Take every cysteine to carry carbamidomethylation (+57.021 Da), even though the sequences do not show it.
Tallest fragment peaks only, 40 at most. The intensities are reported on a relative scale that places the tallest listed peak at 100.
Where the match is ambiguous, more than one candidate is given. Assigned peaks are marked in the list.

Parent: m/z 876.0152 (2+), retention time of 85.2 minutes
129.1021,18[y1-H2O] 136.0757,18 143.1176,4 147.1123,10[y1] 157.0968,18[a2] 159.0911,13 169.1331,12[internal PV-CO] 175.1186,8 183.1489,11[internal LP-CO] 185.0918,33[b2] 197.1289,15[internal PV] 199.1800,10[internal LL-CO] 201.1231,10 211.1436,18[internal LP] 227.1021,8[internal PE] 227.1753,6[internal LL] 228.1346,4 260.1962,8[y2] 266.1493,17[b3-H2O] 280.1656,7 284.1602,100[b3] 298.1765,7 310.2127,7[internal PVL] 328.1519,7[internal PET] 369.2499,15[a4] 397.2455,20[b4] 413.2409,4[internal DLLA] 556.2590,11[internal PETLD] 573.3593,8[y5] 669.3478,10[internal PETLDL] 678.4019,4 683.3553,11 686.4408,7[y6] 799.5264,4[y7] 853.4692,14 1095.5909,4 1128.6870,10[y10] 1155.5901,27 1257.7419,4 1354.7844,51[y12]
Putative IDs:
* SPVLPETLDLLALELK (0.99)
Mods: none
Calculated mass: 1750.0128 Da
Share of listed intensity explained: 76%
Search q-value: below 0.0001
Protein's organism: Phaeodactylum tricornutum
Measured neutral mass: 1750.016 Da
Order not fixed by the main ion series: S1-P2, P5-E6, T7-D9, A12-E14

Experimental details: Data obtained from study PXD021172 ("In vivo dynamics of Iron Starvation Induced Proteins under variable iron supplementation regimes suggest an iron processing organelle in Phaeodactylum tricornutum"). Sample organism: Phaeodactylum tricornutum. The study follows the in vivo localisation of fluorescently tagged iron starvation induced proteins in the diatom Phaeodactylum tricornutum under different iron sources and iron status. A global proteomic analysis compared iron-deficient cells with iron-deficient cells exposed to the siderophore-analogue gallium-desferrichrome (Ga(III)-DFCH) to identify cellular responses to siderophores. Sample conditions: material: cells. Peptides were produced with trypsin as the protease. The peptides were measured on Q Exactive Plus.